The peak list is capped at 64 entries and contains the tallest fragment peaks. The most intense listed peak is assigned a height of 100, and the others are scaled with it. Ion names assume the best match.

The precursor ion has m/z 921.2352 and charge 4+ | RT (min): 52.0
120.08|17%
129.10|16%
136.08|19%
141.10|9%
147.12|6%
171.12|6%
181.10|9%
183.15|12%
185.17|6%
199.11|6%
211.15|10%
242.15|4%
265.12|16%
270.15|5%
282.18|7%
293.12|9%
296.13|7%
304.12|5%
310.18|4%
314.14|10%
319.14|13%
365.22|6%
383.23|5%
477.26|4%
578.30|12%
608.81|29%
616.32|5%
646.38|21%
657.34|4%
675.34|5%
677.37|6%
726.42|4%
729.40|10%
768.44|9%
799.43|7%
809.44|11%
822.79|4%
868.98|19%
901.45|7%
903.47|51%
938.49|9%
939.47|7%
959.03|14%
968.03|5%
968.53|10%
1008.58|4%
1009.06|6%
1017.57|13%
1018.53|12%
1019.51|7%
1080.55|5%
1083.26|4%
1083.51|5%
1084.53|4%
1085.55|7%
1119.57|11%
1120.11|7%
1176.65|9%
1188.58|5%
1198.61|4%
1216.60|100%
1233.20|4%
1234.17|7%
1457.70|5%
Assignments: {"147.12": "y_1 +K", "477.26": "y_4 +QAM", "578.30": "y_5 +T", "677.37": "y_6 +V", "903.47": "y_8 +PE", "1216.60": "y_11 +PTD", "608.81": "y_11²⁺", "968.53": "b_18²⁺", "1120.11": "b_21²⁺ +VFG", "822.79": "b_23³⁺ +NL", "129.10": "y_1-H2O", "1009.06": "b_19-H2O²⁺", "296.13": "int(DPT-H2O)", "314.14": "int(DPT)", "319.14": "int(FGN)", "616.32": "int(PTVFGN)", "120.08": "immonium F"}
Best match: [Acetyl]-VKPNPNKTMISLSIGDPTVFGNLPTDPEVTQAMK, 60%
Neutral mass: 3680.912 Da

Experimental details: The sample is from Homo sapiens. Protein cleavage by trypsin. These are HCD spectra.